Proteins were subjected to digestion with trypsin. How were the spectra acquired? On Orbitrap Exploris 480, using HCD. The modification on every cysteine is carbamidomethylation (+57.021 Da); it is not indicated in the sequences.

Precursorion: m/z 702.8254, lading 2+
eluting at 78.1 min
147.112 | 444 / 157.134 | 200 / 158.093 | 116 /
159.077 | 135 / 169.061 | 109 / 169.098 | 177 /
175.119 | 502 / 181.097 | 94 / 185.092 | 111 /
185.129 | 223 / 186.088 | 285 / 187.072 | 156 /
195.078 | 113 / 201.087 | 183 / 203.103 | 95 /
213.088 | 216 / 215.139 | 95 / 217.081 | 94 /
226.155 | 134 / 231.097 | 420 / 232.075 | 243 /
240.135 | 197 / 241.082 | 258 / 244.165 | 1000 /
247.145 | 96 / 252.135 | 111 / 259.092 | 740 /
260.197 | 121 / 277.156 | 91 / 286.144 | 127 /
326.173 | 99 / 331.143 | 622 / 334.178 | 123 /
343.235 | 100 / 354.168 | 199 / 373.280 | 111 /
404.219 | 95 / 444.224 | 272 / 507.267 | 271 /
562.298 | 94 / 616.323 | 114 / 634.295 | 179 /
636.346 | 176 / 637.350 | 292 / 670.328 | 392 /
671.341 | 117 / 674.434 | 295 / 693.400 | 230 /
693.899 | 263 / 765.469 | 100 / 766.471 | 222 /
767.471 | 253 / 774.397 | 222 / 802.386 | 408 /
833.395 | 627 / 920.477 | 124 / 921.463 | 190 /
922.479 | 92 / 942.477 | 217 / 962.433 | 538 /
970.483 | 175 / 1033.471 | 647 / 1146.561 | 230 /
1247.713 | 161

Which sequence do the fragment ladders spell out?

Given a precursor m/z of 702.8254 and a charge of 2+, the neutral mass equals 1403.636 Da.

In the y series, reading runs from the C-terminus and begins at water plus a proton (19.018):
y1 175.119: +156.101 = R
y 507.267: +332.148 = a stretch that the mass alone does not identify
y 670.328: +163.061 = Y
y 833.395: +163.067 = Y
y 962.433: +129.038 = E
y 1033.471: +71.038 = A
y 1146.561: +113.090 = L/I
Whole peptide (MH+) minus the last y ion: 258.08 = a gap consistent with E + E

Partial sequence: [258.08]LAEYY[332.148]R. Each L may be isoleucine.

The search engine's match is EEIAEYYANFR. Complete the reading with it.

EE weighs 258.085, for the gap of 258.08.
ANF weighs 332.148, for the gap of 332.148.
The peptide's calculated mass is 1403.636 Da.

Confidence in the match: 99%
Ion assignments: 158.09 = y1-NH3, 175.12 = y1, 231.10 = a2, 241.08 = b2-H2O, 259.09 = b2, 354.17 = b3-H2O, 507.27 = y4, 670.33 = y5, 833.40 = y6, 962.43 = y7, 1033.47 = y8, 1146.56 = y9